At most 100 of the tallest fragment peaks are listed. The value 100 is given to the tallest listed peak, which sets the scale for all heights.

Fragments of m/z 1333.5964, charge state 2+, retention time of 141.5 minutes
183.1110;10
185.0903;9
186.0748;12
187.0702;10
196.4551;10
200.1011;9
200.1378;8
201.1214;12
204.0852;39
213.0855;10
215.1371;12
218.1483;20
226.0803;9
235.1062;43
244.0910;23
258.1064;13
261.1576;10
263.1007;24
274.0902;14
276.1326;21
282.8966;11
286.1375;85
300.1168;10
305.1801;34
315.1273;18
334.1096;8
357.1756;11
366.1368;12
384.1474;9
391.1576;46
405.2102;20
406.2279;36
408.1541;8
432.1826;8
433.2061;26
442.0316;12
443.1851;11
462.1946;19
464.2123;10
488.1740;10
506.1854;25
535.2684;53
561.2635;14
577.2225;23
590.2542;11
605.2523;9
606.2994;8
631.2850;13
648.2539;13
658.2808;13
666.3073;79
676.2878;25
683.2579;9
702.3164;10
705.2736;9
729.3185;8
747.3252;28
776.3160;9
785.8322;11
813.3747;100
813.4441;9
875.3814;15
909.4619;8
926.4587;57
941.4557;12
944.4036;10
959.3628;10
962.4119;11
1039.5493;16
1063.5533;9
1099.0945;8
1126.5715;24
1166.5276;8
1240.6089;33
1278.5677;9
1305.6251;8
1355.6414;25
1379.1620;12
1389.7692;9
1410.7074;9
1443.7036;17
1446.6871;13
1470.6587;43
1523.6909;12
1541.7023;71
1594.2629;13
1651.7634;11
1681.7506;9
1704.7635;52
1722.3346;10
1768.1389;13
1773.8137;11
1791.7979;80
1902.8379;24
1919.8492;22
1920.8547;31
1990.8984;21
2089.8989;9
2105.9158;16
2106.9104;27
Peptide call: AVDFQDAQSYADDNSLLFMETSAK
Conf.: 0.99
Calculated monoisotopic mass: 2665.1854 Da
Bonds covered: 20 of 23
Protein match: small monomeric GTPase (RAB5A, A0A671V0R9)
Residues: 143-166
Taxon: Sparus aurata
Precursor neutral mass: 2665.178 Da
Matched peaks:
218.1483 y2+
305.1801 y3+
406.2279 y4+
535.2684 y5+
666.3073 y6+
813.3747 y7+
926.4587 y8+
1039.5493 y9+
1126.5715 y10+
1240.6089 y11+
1355.6414 y12+
1470.6587 y13+
1541.7023 y14+
1704.7635 y15+
1791.7979 y16+
1919.8492 y17+
1990.8984 y18+
2105.9158 y19+
286.1375 b3+
433.2061 b4+
561.2635 b5+
676.2878 b6+
747.3252 b7+
875.3814 b8+
962.4119 b9+
200.1378 y2-H2O+
201.1214 y2-NH3+
1523.6909 y14-H2O+
1902.8379 y17-NH3+
658.2808 b6-H2O+
729.3185 b7-H2O+
944.4036 b9-H2O+
405.2102 a4+
187.0702 int DA
200.1011 int AQ
235.1062 int YA
244.0910 int QD
261.1576 int LF
263.1007 int DF
276.1326 int FQ
315.1273 int QDA
391.1576 int DFQ
408.1541 int FME
443.1851 int QDAQ
462.1946 int FQDA
506.1854 int DFQD
1920.8547 y17+ iso1
2106.9104 y19+ iso1

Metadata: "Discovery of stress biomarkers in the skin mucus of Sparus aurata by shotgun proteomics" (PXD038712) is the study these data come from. Material from Sparus aurata was analysed. Sample details: material: skin mucus; treatment: hypoxia. Digest: trypsin. Analysis was carried out on Q Exactive.